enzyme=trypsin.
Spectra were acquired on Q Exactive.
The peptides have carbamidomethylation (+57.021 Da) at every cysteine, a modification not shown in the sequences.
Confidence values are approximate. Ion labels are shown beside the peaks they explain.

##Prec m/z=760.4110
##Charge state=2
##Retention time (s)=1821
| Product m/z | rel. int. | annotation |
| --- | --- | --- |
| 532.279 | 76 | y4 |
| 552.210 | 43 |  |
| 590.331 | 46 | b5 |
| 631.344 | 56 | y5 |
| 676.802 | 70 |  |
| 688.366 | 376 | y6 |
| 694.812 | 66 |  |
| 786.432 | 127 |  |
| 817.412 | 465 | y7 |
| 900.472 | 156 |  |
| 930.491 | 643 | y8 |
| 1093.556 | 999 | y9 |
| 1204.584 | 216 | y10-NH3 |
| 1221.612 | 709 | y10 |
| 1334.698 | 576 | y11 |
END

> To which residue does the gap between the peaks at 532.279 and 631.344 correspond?
Taking the difference yields 99.065, in agreement with valine (V), residue mass 99.068.

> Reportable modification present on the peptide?
None.

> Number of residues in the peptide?
Number of residues: 13.

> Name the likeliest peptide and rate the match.
GKLQYLEGVIDER, 0.99

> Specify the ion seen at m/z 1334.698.
At m/z 1334.698 the ion is y11, which denotes the last 11 residues (LQYLEGVIDER), charge 1+.